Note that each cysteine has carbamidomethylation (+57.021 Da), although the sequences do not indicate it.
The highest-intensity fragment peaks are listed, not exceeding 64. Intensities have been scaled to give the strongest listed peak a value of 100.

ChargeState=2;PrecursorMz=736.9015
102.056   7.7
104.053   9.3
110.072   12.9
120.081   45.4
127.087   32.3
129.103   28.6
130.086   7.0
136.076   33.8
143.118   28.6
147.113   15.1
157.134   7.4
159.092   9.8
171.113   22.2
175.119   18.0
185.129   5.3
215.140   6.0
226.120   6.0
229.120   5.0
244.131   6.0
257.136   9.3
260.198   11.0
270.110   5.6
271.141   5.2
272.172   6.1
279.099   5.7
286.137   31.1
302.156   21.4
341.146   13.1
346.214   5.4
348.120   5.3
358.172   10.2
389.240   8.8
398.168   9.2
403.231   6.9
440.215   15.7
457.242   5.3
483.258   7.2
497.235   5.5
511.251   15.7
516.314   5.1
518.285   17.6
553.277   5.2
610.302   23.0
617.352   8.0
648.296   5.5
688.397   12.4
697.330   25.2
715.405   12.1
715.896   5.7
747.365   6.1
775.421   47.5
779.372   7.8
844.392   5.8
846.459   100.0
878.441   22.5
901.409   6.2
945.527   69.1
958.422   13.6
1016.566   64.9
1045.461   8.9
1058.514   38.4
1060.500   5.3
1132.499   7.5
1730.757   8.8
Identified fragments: no ion series assigned
Top hit: unknown
Precursor neutral mass: 1471.788 Da

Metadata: Source organism: Enterobacter cloacae. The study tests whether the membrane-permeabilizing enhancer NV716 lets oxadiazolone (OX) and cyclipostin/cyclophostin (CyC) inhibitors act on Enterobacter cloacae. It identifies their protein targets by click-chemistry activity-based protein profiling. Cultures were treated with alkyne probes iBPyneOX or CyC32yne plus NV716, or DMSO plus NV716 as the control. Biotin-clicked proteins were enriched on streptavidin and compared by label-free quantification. Sample details: strain: ATCC 23355; material: cell lysate; extract: streptavidin enrichment of click-labelled proteins. Proteolysis was carried out with trypsin. Acquisition instrument: Q Exactive Plus. Fragment peaks have been charge-reduced to 1+ wherever their charge could be determined.